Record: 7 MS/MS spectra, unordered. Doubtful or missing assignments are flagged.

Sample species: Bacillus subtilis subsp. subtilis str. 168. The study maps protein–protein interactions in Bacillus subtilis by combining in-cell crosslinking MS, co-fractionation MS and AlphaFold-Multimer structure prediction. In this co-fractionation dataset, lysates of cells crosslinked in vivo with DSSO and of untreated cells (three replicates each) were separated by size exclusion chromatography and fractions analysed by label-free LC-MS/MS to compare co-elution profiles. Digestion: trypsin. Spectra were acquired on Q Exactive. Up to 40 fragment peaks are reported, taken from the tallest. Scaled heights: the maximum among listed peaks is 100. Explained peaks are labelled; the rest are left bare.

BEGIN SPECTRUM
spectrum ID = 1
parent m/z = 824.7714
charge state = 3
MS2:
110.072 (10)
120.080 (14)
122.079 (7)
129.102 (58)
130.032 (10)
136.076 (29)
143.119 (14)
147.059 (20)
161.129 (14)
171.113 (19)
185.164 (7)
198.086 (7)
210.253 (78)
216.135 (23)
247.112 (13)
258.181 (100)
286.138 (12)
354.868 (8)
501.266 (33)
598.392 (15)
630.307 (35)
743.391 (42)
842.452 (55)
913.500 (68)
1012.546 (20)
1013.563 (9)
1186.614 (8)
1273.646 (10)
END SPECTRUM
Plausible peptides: unknown
Neutral mass: 2471.292 Da

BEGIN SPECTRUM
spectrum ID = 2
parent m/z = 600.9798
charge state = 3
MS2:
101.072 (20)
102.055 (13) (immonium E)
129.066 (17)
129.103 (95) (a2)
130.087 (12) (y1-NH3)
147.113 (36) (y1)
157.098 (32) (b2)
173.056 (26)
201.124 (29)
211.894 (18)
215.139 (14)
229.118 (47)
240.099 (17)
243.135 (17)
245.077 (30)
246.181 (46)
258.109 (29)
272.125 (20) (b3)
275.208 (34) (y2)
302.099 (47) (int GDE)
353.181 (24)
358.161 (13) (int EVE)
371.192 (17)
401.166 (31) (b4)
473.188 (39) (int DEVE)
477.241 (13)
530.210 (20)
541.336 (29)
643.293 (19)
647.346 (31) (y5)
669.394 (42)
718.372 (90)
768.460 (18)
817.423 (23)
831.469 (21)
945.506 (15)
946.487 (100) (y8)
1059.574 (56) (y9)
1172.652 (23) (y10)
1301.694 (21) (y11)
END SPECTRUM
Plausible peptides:
  VGDEVEIIGLQ(deam)EENKK [likely]
  VGDEVEIIGLQEEN(deam)KK [unlikely]
From protein: Elongation factor Tu (tuf, P33166); Residues: 240-255; Neutral mass: 1799.918 Da

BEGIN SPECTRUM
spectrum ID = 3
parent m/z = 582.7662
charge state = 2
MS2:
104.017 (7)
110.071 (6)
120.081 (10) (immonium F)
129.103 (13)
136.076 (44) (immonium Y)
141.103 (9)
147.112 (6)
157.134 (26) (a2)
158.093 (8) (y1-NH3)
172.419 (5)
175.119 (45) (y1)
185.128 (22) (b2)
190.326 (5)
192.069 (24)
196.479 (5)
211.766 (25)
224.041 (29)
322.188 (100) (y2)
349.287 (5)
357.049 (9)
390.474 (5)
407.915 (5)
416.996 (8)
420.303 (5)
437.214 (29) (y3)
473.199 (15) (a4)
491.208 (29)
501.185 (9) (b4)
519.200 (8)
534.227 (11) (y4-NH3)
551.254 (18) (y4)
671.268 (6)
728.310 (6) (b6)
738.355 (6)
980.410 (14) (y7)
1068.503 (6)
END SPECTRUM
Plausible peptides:
  LAYEINDFR and an aluminium ion in place of three protons (+23.958 Da), position not fixed by the fragments [probable]
From protein: Small ribosomal subunit protein bS6 (rpsF, P21468); Residues: 48-56; Neutral mass: 1163.518 Da

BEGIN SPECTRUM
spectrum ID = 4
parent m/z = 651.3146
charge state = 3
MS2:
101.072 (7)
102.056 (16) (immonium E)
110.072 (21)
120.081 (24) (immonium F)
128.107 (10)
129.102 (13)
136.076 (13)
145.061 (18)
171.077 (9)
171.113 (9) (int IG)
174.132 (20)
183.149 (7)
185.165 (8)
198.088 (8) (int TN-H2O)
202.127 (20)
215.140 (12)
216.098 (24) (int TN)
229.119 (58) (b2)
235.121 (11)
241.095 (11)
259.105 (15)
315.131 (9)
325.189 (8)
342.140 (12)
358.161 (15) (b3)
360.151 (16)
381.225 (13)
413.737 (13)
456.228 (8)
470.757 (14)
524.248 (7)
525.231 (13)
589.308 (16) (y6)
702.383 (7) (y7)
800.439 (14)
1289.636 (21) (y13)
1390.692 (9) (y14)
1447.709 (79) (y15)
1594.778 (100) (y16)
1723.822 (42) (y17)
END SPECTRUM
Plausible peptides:
  DLEFGTGGMRGEIGAGTNR(me) [unlikely]
Neutral mass: 1950.922 Da

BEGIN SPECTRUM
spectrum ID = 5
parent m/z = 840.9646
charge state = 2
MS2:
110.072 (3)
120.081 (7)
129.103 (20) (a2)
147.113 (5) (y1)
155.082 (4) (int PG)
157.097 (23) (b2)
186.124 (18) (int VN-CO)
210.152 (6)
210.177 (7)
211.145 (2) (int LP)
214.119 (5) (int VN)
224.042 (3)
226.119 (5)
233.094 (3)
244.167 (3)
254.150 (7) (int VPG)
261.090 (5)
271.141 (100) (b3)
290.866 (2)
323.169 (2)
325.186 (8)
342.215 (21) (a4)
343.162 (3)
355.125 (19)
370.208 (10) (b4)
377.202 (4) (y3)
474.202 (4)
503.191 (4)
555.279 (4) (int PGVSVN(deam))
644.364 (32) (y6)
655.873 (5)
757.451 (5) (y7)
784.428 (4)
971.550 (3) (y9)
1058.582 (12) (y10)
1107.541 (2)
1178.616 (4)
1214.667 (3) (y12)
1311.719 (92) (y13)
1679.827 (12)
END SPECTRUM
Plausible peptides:
  GVNVPGVSVN(deam)LPGITEK [confident]
Theoretical neutral mass: 1679.9094 Da; Explained intensity: 77%; Cleavages seen: 10 of 16; From protein: Pyruvate kinase (pyk, P80885); Residues: 157-173; Neutral mass: 1679.915 Da

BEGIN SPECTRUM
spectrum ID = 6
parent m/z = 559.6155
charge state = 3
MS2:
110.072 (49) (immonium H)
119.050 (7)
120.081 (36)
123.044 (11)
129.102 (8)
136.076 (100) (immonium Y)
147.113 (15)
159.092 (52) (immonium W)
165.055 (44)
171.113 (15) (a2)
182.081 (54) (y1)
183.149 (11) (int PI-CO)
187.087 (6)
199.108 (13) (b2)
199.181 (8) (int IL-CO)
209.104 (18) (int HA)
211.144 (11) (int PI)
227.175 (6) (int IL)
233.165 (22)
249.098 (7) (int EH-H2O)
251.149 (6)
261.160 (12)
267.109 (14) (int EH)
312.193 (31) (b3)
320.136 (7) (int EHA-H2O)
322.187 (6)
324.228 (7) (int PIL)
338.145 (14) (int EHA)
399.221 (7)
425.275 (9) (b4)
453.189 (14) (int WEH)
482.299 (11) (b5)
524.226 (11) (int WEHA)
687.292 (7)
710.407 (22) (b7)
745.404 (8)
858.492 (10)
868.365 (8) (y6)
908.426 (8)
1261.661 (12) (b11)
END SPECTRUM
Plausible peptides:
  TPILGLDVWEHAYY [confident]
Theoretical neutral mass: 1675.8246 Da; Explained intensity: 70%; Cleavages seen: 8 of 13; From protein: Superoxide dismutase [Mn] (sodA, P54375); Residues: 158-171; Neutral mass: 1675.825 Da

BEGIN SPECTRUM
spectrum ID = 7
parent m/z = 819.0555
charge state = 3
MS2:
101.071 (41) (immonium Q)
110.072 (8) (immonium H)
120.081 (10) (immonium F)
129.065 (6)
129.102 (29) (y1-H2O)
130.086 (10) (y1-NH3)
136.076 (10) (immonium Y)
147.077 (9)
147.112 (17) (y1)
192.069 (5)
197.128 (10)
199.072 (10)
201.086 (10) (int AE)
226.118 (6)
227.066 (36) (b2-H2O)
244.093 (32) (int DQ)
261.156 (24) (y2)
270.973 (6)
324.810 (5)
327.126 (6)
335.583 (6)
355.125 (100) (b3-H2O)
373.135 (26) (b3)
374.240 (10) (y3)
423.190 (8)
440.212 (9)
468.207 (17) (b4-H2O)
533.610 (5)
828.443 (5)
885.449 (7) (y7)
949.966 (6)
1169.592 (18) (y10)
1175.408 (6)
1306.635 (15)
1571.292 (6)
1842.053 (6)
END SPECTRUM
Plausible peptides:
  EDQLAETAQYHGINSFYNLNK [probable]
Theoretical neutral mass: 2454.1452 Da; Explained intensity: 75%; Cleavages seen: 6 of 20; From protein: Enolase (eno, P37869); Residues: 410-430; Neutral mass: 2454.145 Da